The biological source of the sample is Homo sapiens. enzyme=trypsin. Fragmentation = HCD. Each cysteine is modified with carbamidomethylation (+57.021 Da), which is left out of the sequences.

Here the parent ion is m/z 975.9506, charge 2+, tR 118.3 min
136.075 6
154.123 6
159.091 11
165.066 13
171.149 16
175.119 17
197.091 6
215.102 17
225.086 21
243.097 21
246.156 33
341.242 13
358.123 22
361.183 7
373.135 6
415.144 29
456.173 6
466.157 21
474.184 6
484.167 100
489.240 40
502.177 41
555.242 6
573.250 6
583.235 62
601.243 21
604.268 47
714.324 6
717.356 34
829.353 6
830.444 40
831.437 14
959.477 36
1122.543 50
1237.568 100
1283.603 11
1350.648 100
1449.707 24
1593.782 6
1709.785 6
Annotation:
y_1: 175.119
y_2: 246.156
y_3: 361.183
y_4: 489.240
y_5: 604.268
y_6: 717.356
y_7: 830.444
y_8: 959.477
y_9: 1122.543
y_10: 1237.568
y_11: 1350.648
y_12: 1449.707
y_14: 1593.782
b_2: 243.097
b_3: 358.123
b_4: 415.144
b_5: 502.177
b_6: 601.243
b_7: 714.324
b_8: 829.353
b_2-H2O: 225.086
b_5-H2O: 484.167
b_6-H2O: 583.235
a_2: 215.102
a_5: 474.184
a_6: 573.250
immonium Y: 136.075
Peptide call: [Acetyl]-AEDGSVIDYELIDQDAR (almost certain)
Precursor error: +0.6 ppm | Bonds covered: 15 of 16 | Measured neutral mass: 1949.887 Da